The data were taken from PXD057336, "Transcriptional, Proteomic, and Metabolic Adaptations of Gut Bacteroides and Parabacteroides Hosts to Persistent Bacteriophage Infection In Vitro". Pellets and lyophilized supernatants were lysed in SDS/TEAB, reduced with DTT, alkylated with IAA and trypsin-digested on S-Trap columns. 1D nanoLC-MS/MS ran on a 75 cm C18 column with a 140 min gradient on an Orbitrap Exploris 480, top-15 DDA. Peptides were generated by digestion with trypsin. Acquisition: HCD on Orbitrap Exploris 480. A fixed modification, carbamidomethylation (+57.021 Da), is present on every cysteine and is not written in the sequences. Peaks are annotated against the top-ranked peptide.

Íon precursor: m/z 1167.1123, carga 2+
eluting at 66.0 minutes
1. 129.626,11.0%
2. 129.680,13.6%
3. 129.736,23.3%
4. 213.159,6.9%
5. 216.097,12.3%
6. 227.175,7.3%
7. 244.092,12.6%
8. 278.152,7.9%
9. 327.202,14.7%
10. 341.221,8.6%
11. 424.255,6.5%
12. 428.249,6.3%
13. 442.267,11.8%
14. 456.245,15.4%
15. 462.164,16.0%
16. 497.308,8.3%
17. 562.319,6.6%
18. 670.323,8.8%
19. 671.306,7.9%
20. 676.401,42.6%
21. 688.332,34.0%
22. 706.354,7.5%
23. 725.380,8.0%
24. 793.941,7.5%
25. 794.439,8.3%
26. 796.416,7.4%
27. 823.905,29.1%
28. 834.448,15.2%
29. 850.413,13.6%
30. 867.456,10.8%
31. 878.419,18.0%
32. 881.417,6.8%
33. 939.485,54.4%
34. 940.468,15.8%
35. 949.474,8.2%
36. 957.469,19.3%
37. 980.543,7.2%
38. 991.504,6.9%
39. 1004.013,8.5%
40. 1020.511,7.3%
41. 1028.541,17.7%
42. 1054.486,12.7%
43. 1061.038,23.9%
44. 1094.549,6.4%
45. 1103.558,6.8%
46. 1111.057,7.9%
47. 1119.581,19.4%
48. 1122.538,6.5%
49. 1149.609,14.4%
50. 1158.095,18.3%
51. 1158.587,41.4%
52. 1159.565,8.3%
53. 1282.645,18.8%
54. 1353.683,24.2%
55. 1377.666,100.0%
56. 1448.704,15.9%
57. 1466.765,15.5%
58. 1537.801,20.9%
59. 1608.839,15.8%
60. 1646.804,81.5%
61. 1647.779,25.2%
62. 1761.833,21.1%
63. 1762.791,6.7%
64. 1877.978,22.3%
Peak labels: y2 +MK (278.15) | y6 (706.35) | y7 +K (834.45) | y8 +D (949.47) | y10 +GI (1119.58) | y11 +Y (1282.65) | y12 +A (1353.68) | y13 +L (1466.77) | y14 +A (1537.80) | y15 +A (1608.84) | y18 +PTA (1877.98) | y18^2 (939.49) | y19^2 +E (1004.01) | y20^2 +N (1061.04) | b2 +IV (213.16) | b3 +N (327.20) | b4 +E (456.25) | b7 +PTA (725.38) | b8 +A (796.42) | b9 +A (867.46) | b10 +L (980.54) | b20^2 (1028.54) | a4 (428.25) | precursor-H2O^2 (1158.10) | precursor-NH3^2 (1158.59) | internal NE-CO (216.10) | internal NE (244.09)
Putative peptide: IVNEPTAAALAYGIDKANKDMK
Conf.: near certain
Also possible: none
Mods: none
Chemical formula: C102H169N27O33S
Intensity explained: 40%
Cleavages seen: 13 of 21
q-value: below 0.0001
Organism: Bacteroides intestinalis
Order not fixed by the main ion series: I1-V2, P5-A7, G13-I14, A17-D20, M21-K22